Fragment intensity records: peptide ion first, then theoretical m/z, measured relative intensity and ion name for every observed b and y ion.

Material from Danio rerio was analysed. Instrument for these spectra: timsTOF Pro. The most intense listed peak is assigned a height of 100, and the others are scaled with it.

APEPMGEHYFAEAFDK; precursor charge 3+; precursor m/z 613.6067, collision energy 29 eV
```text
262.140 [60] (y2)
298.140 [32] (b3)
409.208 [76] (y3)
480.245 [11] (y4)
506.713 [79] (b9++)
583.254 [18] (b6)
609.288 [49] (y5)
628.783 [62] (y10++)
657.293 [61] (y11++)
680.287 [64] (b12++)
680.325 [81] (y6)
712.297 [62] (b7)
722.814 [48] (y12++)
771.340 [45] (y13++)
827.393 [100] (y7)
835.861 [77] (y14++)
849.356 [55] (b8)
884.388 [69] (y15++)
1012.419 [11] (b9)
1127.516 [38] (y9)
1256.558 [25] (y10)
```

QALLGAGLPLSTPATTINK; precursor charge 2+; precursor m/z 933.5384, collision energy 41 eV
```text
313.187 [45] (b3)
374.240 [4] (y3)
426.271 [16] (b4)
475.287 [14] (y4)
483.293 [18] (b5)
554.330 [25] (b6)
576.335 [15] (y5)
611.351 [34] (b7)
647.372 [13] (y6)
724.435 [100] (b8)
744.425 [62] (y7)
821.488 [11] (b9)
845.473 [18] (y8)
932.505 [15] (y9)
934.572 [19] (b10)
1021.604 [4] (b11)
1045.589 [21] (y10)
1122.652 [4] (b12)
1142.642 [62] (y11)
1255.726 [10] (y12)
1312.747 [9] (y13)
1440.806 [25] (y15)
```

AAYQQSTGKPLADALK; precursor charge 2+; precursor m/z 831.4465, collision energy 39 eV
```text
306.145 [46] (b3)
331.234 [41] (y3)
434.203 [92] (b4)
446.261 [100] (y4)
517.298 [50] (y5)
562.262 [34] (b5)
649.294 [15] (b6)
727.435 [42] (y7)
807.363 [35] (b8)
855.530 [14] (y8)
912.551 [29] (y9)
935.458 [12] (b9)
1013.599 [43] (y10)
1100.631 [10] (y11)
1216.632 [10] (b12)
1228.690 [13] (y12)
1356.748 [12] (y13)
```